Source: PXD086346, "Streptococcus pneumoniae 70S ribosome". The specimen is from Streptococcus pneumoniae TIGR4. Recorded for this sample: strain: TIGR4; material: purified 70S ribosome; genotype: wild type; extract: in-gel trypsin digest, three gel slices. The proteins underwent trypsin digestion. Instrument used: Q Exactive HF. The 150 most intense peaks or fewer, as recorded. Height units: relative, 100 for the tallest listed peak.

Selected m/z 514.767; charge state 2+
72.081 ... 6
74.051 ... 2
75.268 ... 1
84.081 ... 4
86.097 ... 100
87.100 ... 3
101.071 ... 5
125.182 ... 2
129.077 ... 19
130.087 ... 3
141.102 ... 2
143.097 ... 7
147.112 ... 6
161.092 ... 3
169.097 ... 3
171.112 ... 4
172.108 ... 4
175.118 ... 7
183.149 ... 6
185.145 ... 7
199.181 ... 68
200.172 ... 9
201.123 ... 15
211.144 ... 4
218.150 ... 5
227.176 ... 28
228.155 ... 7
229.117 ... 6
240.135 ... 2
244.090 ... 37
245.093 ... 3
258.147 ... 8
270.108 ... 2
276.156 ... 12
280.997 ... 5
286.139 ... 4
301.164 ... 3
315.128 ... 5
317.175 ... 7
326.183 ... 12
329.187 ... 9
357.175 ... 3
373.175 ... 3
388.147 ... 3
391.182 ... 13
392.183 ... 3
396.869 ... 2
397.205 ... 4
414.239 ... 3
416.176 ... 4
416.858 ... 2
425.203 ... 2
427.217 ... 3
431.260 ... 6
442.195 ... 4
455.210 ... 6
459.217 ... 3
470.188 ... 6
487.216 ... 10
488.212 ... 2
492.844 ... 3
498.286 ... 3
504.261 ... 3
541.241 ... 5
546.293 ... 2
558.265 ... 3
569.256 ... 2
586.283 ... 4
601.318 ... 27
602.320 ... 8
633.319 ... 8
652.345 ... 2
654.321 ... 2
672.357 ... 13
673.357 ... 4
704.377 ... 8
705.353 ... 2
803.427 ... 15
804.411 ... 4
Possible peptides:
  AGDIAPIDEK: 99%
Mods: none
Formula: C44H73N11O17
Calculated mass: 1027.5186 Da
Matched intensity: 43%
Protein: P-type Ca(2+) transporter (SP_1551, A0A0H2UQU8)
Precursor neutral mass: 1027.519 Da
Order taken from the database: A1-D3
Assigned peaks: 86.097 L/I immonium, 244.090 b3, 601.318 y5, 391.182 y3, 672.357 y6, 276.156 y2, 258.147 y2-H2O, 602.320 y5 iso1, 455.210 internal PIDE, 147.112 y1, 101.071 a2, 397.205 internal DIAP, 673.357 y6 iso1, 286.139 internal GDI, 84.081 K-NH3 immonium, 373.175 y3-H2O, 87.100 L/I immonium iso1, 245.093 b3 iso1, 357.175 b4, 130.087 y1-NH3, 392.183 y3 iso1, 301.164 y5^2+, 504.261 y4